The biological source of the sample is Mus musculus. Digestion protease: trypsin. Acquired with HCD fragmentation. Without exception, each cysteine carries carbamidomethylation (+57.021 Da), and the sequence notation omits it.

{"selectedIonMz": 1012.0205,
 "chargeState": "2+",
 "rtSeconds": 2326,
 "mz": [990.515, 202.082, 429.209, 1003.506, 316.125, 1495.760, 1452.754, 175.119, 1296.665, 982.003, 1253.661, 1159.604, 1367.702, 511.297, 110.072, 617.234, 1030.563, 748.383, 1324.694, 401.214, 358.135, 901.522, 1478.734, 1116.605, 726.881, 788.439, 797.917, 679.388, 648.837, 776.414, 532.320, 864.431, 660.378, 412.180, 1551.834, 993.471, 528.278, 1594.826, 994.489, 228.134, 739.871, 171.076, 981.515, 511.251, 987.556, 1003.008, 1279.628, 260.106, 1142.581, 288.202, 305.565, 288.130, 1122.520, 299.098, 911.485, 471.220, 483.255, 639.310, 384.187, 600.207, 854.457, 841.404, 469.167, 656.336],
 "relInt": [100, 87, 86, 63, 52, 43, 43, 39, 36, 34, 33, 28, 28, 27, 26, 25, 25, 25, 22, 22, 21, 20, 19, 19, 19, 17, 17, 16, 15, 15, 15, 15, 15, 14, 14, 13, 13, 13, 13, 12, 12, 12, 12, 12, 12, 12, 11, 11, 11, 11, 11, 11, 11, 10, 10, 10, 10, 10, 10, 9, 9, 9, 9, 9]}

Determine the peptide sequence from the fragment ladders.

In neutral form, the 2+ precursor at m/z 1012.0205 has a mass of 2022.026 Da.

y ions, from the C-terminus, starting at water plus a proton (19.018):
y1 175.119: +156.101 = R
y2 288.202: +113.083 = L/I
y4 532.320: +244.118 = possibly F + P, or L/I + M
y5 660.378: +128.058 = Q
y6 788.439: +128.061 = Q
y7 901.522: +113.083 = L/I
y8 1030.563: +129.041 = E
y9 1159.604: +129.041 = E
y10 1296.665: +137.061 = H
y11 1367.702: +71.037 = A
y? 1495.760: +128.058 = possibly Q, or A + G
y? 1594.826: +99.066 = V
Mass difference, last y ion to MH+: 428.21 = an unread stretch

b series (read from the N-terminus; start 1.007, a proton):
b2 202.082: +201.075 = possibly N + S
b3 316.125: +114.043 = N
b4 429.209: +113.084 = L/I
b5 528.278: +99.069 = V
b? 656.336: +128.058 = possibly Q, or A + G
b? 864.431: +208.095 = possibly A + H
b? 993.471: +129.040 = E
b? 1122.520: +129.049 = E

Reading, N- to C-terminus: {201.075}NLV{128.058}AHEELQQ{244.118}LR (unresolved stretches are given as masses). L is written for L/I.

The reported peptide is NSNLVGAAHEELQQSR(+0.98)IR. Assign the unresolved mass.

201.075 Da is NS, whose residues add up to 201.075.
128.058 Da is GA, whose residues add up to 128.059.
244.118 Da is SR(+0.98), whose residues add up to 244.117.
Whole peptide: calculated 2022.024 Da, measured 2022.026.

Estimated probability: 90%
Interpreted peaks:
202.082  b2+
429.209  b4+
1003.506  precursor-NH3++
316.125  b3+
1495.760  y13+
175.119  y1+
1296.665  y10+
1159.604  y9+
1367.702  y11+
110.072  Imm-H
1030.563  y8+
748.383  y13++
401.214  a4+
901.522  y7+
1478.734  y13-NH3+
788.439  y6+
797.917  y14++
648.837  y10++
532.320  y4+
864.431  b9+
660.378  y5+
412.180  b4-NH3+
993.471  b10+
528.278  b5+
1594.826  y14+
228.134  internal-NL
739.871  y13-NH3++
511.251  b5-NH3+
1003.008  precursor-H2O++
1279.628  y10-NH3+
1142.581  y9-NH3+
288.202  y2+
288.130  a3+
1122.520  b11+
299.098  b3-NH3+
911.485  y16++
639.310  b7-NH3+
854.457  y15++
656.336  b7+